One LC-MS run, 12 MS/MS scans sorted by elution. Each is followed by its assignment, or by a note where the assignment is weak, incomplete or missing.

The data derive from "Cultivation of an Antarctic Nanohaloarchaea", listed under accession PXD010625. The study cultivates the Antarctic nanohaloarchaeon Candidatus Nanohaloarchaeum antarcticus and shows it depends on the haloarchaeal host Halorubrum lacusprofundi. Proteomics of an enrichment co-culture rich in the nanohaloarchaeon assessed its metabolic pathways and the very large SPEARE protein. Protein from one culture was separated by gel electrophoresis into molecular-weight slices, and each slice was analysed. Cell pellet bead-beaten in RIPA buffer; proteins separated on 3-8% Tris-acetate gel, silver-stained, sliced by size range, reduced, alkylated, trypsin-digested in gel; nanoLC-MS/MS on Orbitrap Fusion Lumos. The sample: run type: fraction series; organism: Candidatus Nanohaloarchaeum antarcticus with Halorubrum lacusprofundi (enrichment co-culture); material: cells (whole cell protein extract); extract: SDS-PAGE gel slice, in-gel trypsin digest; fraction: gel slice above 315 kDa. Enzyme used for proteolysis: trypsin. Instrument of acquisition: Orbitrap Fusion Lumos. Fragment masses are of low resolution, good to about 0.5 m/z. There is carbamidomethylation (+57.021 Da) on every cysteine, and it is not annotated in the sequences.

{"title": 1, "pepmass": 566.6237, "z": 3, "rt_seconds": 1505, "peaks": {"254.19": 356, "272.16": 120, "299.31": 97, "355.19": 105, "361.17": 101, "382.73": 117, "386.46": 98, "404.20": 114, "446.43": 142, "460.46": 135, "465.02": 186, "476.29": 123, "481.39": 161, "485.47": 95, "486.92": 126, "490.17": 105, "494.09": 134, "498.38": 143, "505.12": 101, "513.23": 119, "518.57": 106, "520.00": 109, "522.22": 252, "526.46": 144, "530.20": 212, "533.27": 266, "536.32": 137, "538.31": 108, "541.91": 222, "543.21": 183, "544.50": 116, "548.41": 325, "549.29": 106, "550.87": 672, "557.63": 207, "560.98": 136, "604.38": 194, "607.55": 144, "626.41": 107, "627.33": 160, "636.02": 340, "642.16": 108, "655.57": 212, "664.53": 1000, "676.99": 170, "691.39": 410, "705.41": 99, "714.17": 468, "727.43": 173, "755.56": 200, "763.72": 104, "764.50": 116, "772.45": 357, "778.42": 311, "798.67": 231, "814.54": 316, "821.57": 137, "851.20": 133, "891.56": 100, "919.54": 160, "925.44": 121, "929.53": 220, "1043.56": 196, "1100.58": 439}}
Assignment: ATVVGGIGNN(+0.98)STGAHSVR [moderate, 65%]; else ATVVGGIGN(+0.98)NSTGAHSVR [very low, 30%]
These differ only in where the modification sits.
Peak identities for the leading candidate: y3 (361.17), y4 (498.38), y6 (626.41), y7 (727.43), y8 (814.54), y9 (929.53), y10 (1043.56), y11 (1100.58), y11++ (550.87), y12++ (607.55), y13++ (636.02), y14++ (664.53), y15++ (714.17), y16++ (763.72), b3 (272.16), b6 (485.47), b3-H2O (254.19), b8 or y14-H2O++ (655.57), p-H2O+++ (560.98)

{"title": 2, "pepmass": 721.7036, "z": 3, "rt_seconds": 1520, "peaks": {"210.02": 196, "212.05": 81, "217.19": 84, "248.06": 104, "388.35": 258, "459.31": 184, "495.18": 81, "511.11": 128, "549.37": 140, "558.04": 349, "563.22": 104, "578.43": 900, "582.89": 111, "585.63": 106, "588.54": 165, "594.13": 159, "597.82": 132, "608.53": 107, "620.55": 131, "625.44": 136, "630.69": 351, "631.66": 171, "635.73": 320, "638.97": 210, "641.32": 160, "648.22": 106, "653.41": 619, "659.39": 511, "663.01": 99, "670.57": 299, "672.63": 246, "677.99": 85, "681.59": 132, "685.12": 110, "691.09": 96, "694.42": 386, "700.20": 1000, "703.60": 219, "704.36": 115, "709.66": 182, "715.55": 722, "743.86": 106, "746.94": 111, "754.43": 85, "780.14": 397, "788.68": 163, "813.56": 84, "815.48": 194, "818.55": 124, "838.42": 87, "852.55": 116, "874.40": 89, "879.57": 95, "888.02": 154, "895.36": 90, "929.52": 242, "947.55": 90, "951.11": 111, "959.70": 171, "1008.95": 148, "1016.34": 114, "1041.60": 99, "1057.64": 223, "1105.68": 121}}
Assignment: MLEGREVNKGTEM(+15.99)IVAPGSK selected as M+1 [very high, 99%]
Peak identities: y4 (388.35), y5 (459.31), y8 (818.55), y9 (947.55), y11 (1105.68), y15++ (788.68), y16+++ (578.43), y17++ (895.36), y18++ (959.70), y19++ (1016.34), b7 (815.48), b8 (929.52), b9 (1057.64), b10++ (558.04), b15++ (852.55), b16++ (888.02), y7-H2O (653.41), a2 or y2-NH3 (217.19), b11++ or y12-H2O++ (608.53), p-H2O+++ (715.55)

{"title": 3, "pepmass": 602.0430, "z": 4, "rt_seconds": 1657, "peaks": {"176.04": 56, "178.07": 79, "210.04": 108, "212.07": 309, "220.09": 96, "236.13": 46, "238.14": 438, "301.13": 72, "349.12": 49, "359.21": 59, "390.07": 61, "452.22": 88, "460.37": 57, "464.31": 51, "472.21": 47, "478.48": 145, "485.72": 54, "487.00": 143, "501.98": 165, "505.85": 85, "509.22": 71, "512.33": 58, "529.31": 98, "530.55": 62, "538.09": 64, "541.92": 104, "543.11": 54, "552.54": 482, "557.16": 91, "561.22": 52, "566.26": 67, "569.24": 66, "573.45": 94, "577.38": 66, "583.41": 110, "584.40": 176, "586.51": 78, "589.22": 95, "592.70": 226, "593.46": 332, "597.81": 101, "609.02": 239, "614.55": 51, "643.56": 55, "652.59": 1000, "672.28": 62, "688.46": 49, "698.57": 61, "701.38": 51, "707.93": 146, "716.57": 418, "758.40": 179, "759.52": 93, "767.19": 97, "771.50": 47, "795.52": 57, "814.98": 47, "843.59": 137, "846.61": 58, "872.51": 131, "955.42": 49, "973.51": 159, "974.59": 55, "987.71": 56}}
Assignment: YHDLGDGNTQSLTVVEADGRTR selected as M+1 [very high, 99%]
Peak identities: y8++ (452.22), y9++ (501.98), y10++ (552.54), y11++ (609.02), y12++ (652.59), y13++ (716.57), y14++ (767.19), b2 (301.13), b4 (529.31), b6 (701.38), b7 (758.40), b8 (872.51), b9 (973.51), y16-H2O++ (843.59), b9-H2O (955.42), b7 isotope (759.52), b9 isotope (974.59)

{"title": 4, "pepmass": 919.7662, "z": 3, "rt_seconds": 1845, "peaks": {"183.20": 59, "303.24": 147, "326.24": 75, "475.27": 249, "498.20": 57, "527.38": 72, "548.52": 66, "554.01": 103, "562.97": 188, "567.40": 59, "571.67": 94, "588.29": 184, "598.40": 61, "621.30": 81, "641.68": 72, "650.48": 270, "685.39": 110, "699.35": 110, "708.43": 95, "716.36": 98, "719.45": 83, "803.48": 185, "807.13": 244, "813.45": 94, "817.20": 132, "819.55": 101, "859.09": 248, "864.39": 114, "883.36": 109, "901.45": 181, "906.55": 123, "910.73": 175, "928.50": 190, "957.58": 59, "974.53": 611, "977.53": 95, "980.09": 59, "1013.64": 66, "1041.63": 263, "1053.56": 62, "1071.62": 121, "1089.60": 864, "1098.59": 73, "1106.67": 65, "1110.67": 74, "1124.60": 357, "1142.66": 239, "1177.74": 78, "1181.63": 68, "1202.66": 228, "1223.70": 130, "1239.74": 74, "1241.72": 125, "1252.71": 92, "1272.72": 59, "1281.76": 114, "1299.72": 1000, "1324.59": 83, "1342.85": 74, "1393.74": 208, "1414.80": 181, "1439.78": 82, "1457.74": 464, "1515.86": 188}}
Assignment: AM(+15.99)TEVHGADLTVTDPIDGNSQIGDAGR selected as M+1 [very high, 98%]
Peak identities: y3 (303.24), y5 (475.27), y6 (588.29), y7 (716.36), y8 (803.48), y10 (974.53), y11 (1089.60), y12 (1202.66), y13 (1299.72), y13++ (650.48), y14 (1414.80), y15 (1515.86), b5 (548.52), b6 (685.39), b8 (813.45), b9 (928.50), b10 (1041.63), b11 (1142.66), b12 (1241.72), b12++ (621.30), b13 (1342.85), b14 (1457.74), b19++ (977.53), y10-NH3 (957.58), y11-H2O (1071.62), b11-H2O (1124.60), b12-H2O (1223.70), a10 (1013.64)

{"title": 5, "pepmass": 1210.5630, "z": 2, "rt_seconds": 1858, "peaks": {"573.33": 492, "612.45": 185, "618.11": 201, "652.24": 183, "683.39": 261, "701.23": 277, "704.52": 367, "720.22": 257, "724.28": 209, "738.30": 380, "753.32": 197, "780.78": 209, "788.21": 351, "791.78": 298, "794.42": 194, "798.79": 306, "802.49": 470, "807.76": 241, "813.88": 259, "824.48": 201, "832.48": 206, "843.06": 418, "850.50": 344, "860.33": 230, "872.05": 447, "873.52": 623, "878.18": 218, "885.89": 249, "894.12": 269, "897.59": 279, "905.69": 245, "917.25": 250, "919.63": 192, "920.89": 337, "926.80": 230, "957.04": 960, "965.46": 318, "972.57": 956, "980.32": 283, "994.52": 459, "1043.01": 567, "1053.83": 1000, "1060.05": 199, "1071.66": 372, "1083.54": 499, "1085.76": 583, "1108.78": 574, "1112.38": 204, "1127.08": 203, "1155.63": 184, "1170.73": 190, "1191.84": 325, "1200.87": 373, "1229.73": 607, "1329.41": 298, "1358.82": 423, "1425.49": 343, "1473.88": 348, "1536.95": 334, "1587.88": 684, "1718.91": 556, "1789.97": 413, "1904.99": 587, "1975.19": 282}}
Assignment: TTQIADAMNDEGTVVANDNNLGR selected as M+1 [very high, 99%]
Peak identities: y5 (573.33), y7 (802.49), y8 (873.52), y9 (972.57), y10 (1071.66), y12 (1229.73), y13 (1358.82), y14 (1473.88), y15 (1587.88), y15++ (794.42), y16 (1718.91), y16++ (860.33), y17 (1789.97), y18 (1904.99), b8 (832.48), y11-NH3 (1155.63), b6-H2O (612.45), b7-H2O (683.39), p-H2O++ (1200.87)

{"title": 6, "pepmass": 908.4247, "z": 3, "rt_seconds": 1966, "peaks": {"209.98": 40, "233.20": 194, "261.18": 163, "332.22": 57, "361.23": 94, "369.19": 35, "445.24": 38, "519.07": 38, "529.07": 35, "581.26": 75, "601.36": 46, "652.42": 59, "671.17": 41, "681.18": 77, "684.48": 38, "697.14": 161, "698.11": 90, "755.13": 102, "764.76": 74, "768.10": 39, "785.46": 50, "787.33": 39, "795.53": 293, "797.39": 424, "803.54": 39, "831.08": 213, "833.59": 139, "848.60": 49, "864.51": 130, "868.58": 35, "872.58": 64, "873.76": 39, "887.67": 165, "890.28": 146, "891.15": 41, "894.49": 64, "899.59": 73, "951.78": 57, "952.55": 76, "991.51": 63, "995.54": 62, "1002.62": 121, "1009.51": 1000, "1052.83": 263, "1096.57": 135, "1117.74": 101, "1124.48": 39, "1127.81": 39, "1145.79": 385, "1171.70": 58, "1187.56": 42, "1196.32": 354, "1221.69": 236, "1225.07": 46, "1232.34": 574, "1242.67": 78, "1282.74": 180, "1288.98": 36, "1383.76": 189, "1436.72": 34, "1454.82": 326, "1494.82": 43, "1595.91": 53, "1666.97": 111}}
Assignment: FLATGETTELAPRDPDPN(+0.98)GSYEWR [very high, 98%]
Peak identities: y2 (361.23), y6 (797.39), y8 (1009.51), y9 (1124.48), y10 (1221.69), y13++ (795.53), y14++ (831.08), y15++ (887.67), y17++ (1002.62), y18++ (1052.83), y20++ (1145.79), y21++ (1196.32), y22++ (1232.34), b2 (261.18), b3 (332.22), y7-H2O (894.49), y8-H2O (991.51), y21-H2O++ (1187.56), b6-H2O (601.36), a2 (233.20), b21++ or y19++ (1117.74)

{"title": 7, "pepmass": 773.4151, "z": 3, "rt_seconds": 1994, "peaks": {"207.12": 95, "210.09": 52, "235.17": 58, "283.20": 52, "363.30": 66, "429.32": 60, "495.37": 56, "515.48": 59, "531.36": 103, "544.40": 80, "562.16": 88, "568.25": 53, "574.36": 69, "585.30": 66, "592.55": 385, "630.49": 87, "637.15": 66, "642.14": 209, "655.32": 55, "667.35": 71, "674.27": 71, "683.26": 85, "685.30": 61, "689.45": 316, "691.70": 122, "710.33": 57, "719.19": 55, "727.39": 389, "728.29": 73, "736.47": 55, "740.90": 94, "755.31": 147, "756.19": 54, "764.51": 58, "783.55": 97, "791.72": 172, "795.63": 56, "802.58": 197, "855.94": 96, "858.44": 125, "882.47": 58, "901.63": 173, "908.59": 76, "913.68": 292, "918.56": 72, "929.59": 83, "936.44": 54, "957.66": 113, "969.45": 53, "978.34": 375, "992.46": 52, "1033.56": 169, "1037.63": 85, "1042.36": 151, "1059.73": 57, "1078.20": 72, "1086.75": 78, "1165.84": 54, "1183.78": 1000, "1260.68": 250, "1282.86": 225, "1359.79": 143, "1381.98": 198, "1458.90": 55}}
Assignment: YAQEDETVVVPGKVLGSGVLEK selected as M+1 [very high, 99%]
Peak identities: y7 (689.45), y8 (802.58), y9 (901.63), y10++ (515.48), y11 (1086.75), y12 (1183.78), y12++ (592.55), y13 (1282.86), y13++ (642.14), y14 (1381.98), y14++ (691.70), y15++ (740.90), y16++ (791.72), y17++ (855.94), y18++ (913.68), y19++ (978.34), y20++ (1042.36), b2 (235.17), b3 (363.30), b6 (736.47), b8 (936.44), y12-H2O (1165.84), b8-H2O (918.56), a2 (207.12), a12 (1260.68)

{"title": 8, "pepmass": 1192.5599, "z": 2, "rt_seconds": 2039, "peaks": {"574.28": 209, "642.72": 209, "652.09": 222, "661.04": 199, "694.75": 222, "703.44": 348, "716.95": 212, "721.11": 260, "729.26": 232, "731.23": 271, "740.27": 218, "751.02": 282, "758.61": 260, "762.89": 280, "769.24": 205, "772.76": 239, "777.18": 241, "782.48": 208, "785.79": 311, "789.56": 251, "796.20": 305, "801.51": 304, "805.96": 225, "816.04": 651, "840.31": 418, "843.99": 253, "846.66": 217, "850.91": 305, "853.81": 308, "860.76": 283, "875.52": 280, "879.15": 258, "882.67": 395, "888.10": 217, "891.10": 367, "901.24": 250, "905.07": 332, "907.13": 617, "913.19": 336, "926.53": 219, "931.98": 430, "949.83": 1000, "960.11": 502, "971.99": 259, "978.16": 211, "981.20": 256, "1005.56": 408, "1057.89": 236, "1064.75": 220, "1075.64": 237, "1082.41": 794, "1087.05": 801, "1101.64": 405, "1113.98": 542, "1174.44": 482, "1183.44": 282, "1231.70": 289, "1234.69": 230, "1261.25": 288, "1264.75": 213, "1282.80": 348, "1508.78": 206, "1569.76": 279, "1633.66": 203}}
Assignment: EVEGFGKQDYEPDADVLWASK selected as M+1 [low, 40%]
Peak identities: y6 (703.44), y10 (1101.64), y13 (1508.78), b8 (875.52), b11 (1282.80), b19++ (1075.64), b7-H2O (729.26), b11-H2O (1264.75), p-H2O++ (1183.44)

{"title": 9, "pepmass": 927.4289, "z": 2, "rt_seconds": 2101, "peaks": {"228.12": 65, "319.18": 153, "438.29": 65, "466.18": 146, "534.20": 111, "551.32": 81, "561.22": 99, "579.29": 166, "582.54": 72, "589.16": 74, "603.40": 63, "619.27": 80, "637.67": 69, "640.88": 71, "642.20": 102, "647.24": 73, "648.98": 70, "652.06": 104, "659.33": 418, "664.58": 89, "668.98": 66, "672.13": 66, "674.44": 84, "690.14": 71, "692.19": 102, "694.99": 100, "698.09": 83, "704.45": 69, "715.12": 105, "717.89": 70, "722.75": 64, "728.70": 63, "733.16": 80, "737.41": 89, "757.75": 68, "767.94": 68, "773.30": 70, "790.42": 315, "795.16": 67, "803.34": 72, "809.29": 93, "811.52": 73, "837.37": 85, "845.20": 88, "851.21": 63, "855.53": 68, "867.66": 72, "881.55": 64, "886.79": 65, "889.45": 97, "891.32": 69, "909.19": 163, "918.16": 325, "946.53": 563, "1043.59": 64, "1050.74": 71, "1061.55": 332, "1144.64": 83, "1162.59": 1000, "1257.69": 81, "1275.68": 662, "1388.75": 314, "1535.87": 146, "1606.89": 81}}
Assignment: none found

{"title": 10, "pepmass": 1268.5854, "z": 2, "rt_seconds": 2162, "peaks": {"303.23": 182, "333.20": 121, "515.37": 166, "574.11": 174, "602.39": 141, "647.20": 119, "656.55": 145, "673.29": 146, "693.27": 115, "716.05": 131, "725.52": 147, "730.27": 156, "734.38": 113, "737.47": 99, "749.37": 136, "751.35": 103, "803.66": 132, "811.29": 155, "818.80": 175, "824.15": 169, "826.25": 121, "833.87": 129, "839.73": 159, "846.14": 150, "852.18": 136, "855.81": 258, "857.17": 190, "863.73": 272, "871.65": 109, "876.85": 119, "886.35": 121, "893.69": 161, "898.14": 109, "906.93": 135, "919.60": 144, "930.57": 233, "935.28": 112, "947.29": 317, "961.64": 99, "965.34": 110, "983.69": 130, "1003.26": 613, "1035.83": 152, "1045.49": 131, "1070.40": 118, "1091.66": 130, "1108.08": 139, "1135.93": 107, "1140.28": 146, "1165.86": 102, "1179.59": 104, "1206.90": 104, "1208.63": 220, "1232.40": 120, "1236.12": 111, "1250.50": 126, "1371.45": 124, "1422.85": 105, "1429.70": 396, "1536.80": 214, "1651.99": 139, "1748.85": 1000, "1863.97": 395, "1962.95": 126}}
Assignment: NFAQLVDPDNTIYDAEGASPN(+0.98)GAR [very high, 98%]
Peak identities: y3 (303.23), y5 (515.37), y6 (602.39), y10 (930.57), y11 (1045.49), y12 (1208.63), y14 (1422.85), y15 (1536.80), y17 (1748.85), y19 (1962.95), b3 (333.20), y7 or b6 (673.29), y18 or b17 (1863.97)

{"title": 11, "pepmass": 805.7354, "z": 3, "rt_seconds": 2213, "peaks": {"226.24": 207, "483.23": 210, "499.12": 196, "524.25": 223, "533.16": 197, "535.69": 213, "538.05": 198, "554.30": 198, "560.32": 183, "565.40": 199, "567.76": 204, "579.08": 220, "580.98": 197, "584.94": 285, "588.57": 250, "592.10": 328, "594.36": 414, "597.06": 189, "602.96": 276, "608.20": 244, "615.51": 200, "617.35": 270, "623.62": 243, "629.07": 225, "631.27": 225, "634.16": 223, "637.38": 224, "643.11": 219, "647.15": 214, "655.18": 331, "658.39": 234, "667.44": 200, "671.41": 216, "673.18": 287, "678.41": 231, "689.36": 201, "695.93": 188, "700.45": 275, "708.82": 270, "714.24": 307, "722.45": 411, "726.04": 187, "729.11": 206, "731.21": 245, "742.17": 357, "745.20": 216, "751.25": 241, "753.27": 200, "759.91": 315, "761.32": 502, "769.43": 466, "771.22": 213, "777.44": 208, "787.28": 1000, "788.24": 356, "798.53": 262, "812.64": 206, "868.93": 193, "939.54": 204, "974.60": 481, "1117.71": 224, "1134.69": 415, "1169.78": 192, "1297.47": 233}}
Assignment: LNKDDIVFTAYCDVEQASVVK selected as M+1 [low, 60%]
Peak identities: y6 (631.27), y9 (974.60), y10++ (567.76), b7 (798.53), b10 (1117.71), b13-H2O++ (769.43), a6 (671.41), y10 or b20++ (1134.69)

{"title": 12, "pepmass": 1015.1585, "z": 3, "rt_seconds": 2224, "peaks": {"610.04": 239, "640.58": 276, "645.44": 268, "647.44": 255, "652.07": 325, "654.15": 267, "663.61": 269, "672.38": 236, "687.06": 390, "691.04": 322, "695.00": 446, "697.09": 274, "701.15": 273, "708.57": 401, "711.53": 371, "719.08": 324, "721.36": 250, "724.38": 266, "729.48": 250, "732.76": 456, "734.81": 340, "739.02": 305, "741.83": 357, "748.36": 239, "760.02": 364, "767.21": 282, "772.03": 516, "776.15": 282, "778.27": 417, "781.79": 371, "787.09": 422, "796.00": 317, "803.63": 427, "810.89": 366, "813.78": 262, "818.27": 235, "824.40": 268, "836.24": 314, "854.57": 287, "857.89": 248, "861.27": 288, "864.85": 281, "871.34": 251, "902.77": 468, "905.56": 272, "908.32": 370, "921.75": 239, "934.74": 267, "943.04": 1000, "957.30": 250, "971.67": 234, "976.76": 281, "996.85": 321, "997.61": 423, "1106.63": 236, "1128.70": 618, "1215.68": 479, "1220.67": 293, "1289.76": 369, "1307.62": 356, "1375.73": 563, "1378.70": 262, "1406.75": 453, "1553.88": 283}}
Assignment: NFEGRSGIEDDSVFLCSPEVATAAAITGK selected as M+2 [high, 90%]
Peak identities: y8 (732.76), y9 (803.63), y10 (902.77), y12 (1128.70), y13 (1215.68), y14 (1375.73), y28+++ (976.76), b7 (748.36), b11 (1220.67), b12 (1307.62), b13 (1406.75), b14 (1553.88), a13 (1378.70)